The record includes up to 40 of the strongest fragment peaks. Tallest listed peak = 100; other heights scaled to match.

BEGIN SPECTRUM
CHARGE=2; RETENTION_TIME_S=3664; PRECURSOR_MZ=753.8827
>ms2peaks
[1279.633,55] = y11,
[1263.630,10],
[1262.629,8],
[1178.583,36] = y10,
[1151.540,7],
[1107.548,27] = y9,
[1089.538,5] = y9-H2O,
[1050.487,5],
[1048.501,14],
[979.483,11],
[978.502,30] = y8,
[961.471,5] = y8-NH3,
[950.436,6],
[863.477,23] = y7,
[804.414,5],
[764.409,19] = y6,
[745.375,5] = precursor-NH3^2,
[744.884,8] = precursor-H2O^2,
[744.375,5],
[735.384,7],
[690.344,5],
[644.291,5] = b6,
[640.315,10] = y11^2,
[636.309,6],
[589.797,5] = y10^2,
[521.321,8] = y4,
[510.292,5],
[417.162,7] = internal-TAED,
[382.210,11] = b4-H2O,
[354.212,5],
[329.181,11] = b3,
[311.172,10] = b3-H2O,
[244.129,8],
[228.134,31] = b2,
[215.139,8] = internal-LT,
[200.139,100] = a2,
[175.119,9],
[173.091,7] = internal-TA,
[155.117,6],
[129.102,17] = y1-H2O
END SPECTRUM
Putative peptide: [+57.0215]-GLTAEDVNEAFRK (confidence 65%); else something else (confidence 35%)
Neutral mass: 1505.751 Da

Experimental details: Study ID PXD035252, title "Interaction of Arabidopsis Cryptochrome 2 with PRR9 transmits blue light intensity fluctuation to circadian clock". Organism(s): Arabidopsis thaliana. Experimental condition: genotype: PRR9:PRR9-GFP transgenic; material: seedlings; treatment: blue light 40 µmol m-2 s-1; time: 5 h blue light from ZT0 (ZT5); medium: MS medium with 3% sucrose; extract: GFP-Trap immunoprecipitation of PRR9-GFP, on-bead trypsin digest. The sample was digested using trypsin. The fragmentation method was HCD, and the measurements were made on Orbitrap Fusion Lumos.